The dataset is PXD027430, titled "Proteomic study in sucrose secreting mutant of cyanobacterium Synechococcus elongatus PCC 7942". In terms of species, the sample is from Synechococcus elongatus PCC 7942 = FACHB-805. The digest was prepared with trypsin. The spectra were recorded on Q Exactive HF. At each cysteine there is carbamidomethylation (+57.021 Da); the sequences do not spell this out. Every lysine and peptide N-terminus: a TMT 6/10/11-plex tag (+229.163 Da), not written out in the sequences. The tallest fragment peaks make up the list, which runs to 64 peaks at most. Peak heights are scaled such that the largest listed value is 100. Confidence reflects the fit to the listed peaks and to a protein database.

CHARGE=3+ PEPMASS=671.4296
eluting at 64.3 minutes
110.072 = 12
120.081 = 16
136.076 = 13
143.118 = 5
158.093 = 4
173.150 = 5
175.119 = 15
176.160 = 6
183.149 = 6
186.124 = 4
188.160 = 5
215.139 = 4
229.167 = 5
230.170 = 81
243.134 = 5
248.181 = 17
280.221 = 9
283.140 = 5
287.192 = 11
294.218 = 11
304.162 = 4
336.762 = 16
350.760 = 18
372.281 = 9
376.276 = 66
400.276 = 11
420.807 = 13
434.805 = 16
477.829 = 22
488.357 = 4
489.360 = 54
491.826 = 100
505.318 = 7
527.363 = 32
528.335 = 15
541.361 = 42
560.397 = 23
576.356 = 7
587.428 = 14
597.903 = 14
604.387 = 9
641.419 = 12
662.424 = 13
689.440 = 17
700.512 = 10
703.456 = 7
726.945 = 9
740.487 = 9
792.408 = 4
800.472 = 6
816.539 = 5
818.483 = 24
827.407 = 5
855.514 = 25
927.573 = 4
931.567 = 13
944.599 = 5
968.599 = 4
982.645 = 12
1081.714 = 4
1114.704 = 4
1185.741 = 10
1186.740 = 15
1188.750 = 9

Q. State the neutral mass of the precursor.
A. Neutral mass = 3 × (m/z − 1.00728) = 2011.267 Da.

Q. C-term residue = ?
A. K = lysine.

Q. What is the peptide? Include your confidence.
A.
- KLPANVIEEALK (near certain, 99%)

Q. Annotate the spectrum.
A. 491.826 [b5++], 230.170 [tag ion], 376.276 [y1], 489.360 [y2], 541.361 [b6++], 818.483 [y5], 560.397 [y3], 350.760 [b2++], 689.440 [y4], 434.805 [b4++], 587.428 [b1], 597.903 [b7++], 931.567 [y6], 662.424 [b8++], 982.645 [b5], 294.218 [b1++], 700.512 [b2], 726.945 [b9++], 800.472 [y5-H2O], 283.140 [int. PAN], 243.134 [int. IE], 1081.714 [b6], 215.139 [int. IE-CO]

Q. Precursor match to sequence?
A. theoretical_mz=671.4289; error=+1.0 ppm.

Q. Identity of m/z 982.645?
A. Ion b5 is the peak at m/z 982.645: the first 5 residues (KLPAN), charge 1+.

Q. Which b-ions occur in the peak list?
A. b1, b2, b4, b5, b6, b7, b8 and b9.